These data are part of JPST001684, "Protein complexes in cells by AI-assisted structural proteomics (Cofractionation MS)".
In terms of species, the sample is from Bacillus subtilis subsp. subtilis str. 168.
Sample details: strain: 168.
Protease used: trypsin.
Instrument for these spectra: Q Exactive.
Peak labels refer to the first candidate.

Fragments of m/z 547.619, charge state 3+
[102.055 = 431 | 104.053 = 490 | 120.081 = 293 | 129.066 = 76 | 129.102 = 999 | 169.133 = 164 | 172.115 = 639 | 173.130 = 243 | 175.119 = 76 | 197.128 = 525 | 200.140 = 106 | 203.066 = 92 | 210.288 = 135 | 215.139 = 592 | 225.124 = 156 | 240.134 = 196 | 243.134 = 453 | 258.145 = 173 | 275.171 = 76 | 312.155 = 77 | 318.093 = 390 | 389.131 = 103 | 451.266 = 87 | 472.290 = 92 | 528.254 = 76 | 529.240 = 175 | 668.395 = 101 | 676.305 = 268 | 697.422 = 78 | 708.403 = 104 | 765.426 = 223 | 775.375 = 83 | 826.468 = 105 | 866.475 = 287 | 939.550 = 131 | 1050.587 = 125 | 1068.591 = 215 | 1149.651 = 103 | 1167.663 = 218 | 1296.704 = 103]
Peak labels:
* 120.081 = Imm-F
* 175.119 = y_1
* 451.266 = y_3
* 529.240 = b_5
* 676.305 = b_6
* 708.403 = y_6
* 765.426 = y_7
* 775.375 = b_7
* 866.475 = y_8
Best candidate: RADGQ(deam)FVTGGSILYR (good)
Molecular formula: C72H113N21O23; Matched intensity: 18%; Bonds covered: 7 of 14; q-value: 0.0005; Protein's organism: Bacillus subtilis; Neutral mass: 1639.835 Da